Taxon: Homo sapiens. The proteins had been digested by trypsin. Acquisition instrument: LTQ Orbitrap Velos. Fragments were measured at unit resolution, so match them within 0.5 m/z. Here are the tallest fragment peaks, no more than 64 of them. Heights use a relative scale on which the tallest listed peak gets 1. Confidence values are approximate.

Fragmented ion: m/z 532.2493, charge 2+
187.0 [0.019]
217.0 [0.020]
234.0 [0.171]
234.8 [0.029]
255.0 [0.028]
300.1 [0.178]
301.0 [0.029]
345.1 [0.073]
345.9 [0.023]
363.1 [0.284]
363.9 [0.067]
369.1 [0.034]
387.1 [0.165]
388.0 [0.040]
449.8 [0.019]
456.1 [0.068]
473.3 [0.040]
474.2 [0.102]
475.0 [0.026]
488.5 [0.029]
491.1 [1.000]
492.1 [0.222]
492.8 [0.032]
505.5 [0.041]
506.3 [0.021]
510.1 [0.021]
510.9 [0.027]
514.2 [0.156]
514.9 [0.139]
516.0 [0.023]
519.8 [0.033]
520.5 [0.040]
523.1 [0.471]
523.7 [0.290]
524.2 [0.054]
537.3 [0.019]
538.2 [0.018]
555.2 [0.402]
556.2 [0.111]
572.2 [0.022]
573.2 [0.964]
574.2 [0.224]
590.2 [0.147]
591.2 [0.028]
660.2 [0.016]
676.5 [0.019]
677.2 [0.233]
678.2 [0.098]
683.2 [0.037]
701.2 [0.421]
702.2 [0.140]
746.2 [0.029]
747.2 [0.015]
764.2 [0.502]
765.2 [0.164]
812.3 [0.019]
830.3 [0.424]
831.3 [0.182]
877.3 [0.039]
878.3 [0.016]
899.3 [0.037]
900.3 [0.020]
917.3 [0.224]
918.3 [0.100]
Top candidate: DALSSVQESQ 99%
Formula: C42H70N12O20; Monoisotopic mass: 1062.4829 Da; Intensity explained: 87%; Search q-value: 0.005; Protein: Apolipoprotein C-III (APOC3, P02656); Observed mass: 1062.484 Da
Interpreted peaks:
187.0  b2
217.0  y2-NH3
234.0  y2
300.1  b3
345.1  y3-H2O
363.1  y3
363.9  y3 isotope
369.1  b4-H2O
387.1  b4
388.0  b4 isotope
456.1  b5-H2O
474.2  b5
475.0  b5 isotope
491.1  y4
492.1  y4 isotope
523.1  precursor-H2O(2+)
555.2  b6-H2O
556.2  b6-H2O isotope
572.2  y5-H2O
573.2  b6
574.2  b6 isotope
590.2  y5
591.2  y5 isotope
660.2  y6-NH3
677.2  y6
678.2  y6 isotope
683.2  b7-H2O
701.2  b7
702.2  b7 isotope
746.2  y7-H2O
764.2  y7
765.2  y7 isotope
812.3  b8-H2O
830.3  b8
831.3  b8 isotope
877.3  y8
878.3  y8 isotope
899.3  b9-H2O
917.3  b9
918.3  b9 isotope